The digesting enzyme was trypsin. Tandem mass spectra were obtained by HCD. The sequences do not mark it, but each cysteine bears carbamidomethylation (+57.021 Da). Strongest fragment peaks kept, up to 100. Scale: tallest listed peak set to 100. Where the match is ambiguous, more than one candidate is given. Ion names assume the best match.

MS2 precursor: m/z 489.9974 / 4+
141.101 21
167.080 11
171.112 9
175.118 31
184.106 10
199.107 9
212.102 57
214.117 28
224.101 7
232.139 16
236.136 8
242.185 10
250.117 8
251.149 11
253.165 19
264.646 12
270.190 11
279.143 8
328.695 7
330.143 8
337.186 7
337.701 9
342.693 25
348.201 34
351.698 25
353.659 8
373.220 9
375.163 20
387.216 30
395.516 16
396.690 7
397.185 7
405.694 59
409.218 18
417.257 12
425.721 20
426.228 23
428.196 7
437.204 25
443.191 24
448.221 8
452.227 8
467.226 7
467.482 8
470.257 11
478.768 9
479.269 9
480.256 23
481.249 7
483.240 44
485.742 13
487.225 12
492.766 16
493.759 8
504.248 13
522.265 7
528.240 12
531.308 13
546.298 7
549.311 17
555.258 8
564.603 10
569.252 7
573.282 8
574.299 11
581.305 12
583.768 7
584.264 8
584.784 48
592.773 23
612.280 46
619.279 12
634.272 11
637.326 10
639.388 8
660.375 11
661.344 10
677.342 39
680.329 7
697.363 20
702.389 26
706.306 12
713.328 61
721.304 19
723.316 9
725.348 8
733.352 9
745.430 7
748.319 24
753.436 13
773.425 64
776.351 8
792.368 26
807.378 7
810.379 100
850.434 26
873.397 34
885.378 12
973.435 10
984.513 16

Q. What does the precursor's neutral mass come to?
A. 1955.960 Da, i.e. (m/z − 1.00728) × 4.

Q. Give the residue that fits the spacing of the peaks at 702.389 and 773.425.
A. Spacing 71.036 -> alanine (A), residue mass 71.037.

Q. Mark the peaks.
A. 171.11 internal PT-CO, 175.12 y1, 184.11 internal PN-CO, 199.11 internal PT, 212.10 internal PN, 251.15 internal IH, 342.69 b6-H2O^2, 348.20 internal IHP, 351.70 b6^2, 375.16 internal PNY, 387.22 b7^2, 395.52 y10^3, 396.69 y7-H2O^2, 397.19 y7-NH3^2, 405.69 y7^2, 483.24 y4, 485.74 precursor-NH3^4, 487.23 y8^2, 492.77 b9^2, 546.30 a5, 574.30 b5, 583.77 y10-H2O^2, 584.26 y10-NH3^2, 592.77 y10^2, 612.28 y5, 619.28 y11-H2O^2, 702.39 b6, 713.33 y6, 745.43 a7, 773.43 b7, 792.37 y7-H2O, 810.38 y7, 973.44 y8, 984.51 b9

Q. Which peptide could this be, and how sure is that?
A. (ac)-PIHPSKAPNYPTEGNHR [very strong, 98%]

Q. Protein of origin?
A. NIF3-like protein 1 (NIF3L1, Q9GZT8), residues 152 to 168.